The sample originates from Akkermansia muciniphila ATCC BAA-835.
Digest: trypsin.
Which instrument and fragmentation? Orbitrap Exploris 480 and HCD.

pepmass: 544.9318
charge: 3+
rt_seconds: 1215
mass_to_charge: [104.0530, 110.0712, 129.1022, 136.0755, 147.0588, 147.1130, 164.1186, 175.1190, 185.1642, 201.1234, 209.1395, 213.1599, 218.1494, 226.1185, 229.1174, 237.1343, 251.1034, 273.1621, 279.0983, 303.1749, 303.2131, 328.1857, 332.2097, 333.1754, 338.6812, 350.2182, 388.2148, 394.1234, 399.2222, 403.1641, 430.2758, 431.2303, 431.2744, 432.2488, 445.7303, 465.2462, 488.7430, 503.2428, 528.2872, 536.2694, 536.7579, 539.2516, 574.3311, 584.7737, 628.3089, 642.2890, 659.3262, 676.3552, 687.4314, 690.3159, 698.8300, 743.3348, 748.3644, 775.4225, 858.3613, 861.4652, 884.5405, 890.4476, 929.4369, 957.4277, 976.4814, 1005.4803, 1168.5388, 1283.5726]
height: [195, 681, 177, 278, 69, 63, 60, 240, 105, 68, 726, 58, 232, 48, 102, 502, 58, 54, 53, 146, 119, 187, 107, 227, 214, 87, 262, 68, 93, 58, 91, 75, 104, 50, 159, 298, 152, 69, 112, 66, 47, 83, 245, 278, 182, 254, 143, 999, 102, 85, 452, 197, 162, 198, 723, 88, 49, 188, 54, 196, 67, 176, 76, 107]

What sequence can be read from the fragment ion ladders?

Precursor at m/z 544.9318 and 3+, hence neutral mass 1631.774 Da.

The y-ion series, read from the C-terminus, with a start of 19.018 (water plus a proton):
y1 175.1190: +156.1012 = R
y2 303.1749: +128.0559 = Q
y3 431.2744: +128.0995 = K
y5 676.3552: +245.0808 = a mass that would fit M + N
y6 775.4225: +99.0673 = V
y7 890.4476: +115.0251 = D
y8 1005.4803: +115.0327 = D
y9 1168.5388: +163.0585 = Y
y10 1283.5726: +115.0338 = D
What is left from the last y ion to MH+: 349.21 = an open gap

b ions read from the N-terminal end; the starting point is a proton (1.007):
b2 237.1343: +236.1270 = a mass that would fit H + V
b3 350.2182: +113.0839 = L/I
b4 465.2462: +115.0280 = D
b5 628.3089: +163.0627 = Y
b6 743.3348: +115.0259 = D
b7 858.3613: +115.0265 = D
b8 957.4277: +99.0664 = V

Sequence with mass gaps: [236.1270]LDYDDV[245.0808]KQR. I and L are not distinguished.

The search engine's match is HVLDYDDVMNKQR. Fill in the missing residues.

The gap of 236.1270 is HV, calculated 236.127.
The gap of 245.0808 is MN, calculated 245.083.
The peptide's calculated mass is 1631.773 Da.

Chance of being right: 0.99
Fragment matches: 104.0530 -> M immonium, 110.0712 -> H immonium, 136.0755 -> Y immonium, 175.1190 -> y1, 185.1642 -> int(VL-CO), 201.1234 -> int(LD-CO), 209.1395 -> a2, 213.1599 -> int(VL), 229.1174 -> int(LD), 237.1343 -> b2, 251.1034 -> int(DY-CO), 273.1621 -> y4++, 279.0983 -> int(DY), 303.1749 -> y2, 328.1857 -> int(VLD), 332.2097 -> b3-H2O, 338.6812 -> y5++, 350.2182 -> b3, 388.2148 -> y6++, 394.1234 -> int(DYD), 431.2744 -> y3, 445.7303 -> y7++, 465.2462 -> b4, 503.2428 -> y8++, 528.2872 -> y4-NH3, 539.2516 -> prec-NH3+++, 584.7737 -> y9++, 628.3089 -> b5, 642.2890 -> y10++, 659.3262 -> y5-NH3, 676.3552 -> y5, 690.3159 -> y11-NH3++, 698.8300 -> y11++, 743.3348 -> b6, 748.3644 -> y12++, 775.4225 -> y6, 858.3613 -> b7, 890.4476 -> y7, 929.4369 -> a8, 957.4277 -> b8, 1005.4803 -> y8, 1168.5388 -> y9, 1283.5726 -> y10